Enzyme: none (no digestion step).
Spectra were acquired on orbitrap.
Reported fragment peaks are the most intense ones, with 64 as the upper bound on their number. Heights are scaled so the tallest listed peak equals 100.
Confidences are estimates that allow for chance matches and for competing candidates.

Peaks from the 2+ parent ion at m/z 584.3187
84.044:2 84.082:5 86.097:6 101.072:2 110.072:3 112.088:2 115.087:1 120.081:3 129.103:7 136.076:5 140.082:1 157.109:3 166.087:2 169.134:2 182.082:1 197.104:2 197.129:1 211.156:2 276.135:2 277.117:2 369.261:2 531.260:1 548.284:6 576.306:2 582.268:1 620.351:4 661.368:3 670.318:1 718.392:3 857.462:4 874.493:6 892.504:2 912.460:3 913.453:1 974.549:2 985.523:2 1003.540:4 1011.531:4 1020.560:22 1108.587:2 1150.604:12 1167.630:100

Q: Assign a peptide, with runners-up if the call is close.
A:
1. RVYEIGRQF (firm)

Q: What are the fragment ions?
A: 166.087 = y1 | 620.351 = y5 | 912.460 = y7 | 1011.531 = y8 | 548.284 = b4 | 661.368 = b5 | 718.392 = b6 | 874.493 = b7 | 276.135 = y2-H2O | 277.117 = y2-NH3 | 531.260 = b4-NH3 | 857.462 = b7-NH3 | 985.523 = b8-NH3 | 1167.630 = precursor | 84.044 = imm(E-H2O) | 86.097 = imm(L/I) | 101.072 = imm(Q) | 112.088 = imm(R-NH3) | 120.081 = imm(F) | 136.076 = imm(Y)

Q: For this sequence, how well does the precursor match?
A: By calculation the m/z is 584.3171, which means an error of +2.7 ppm.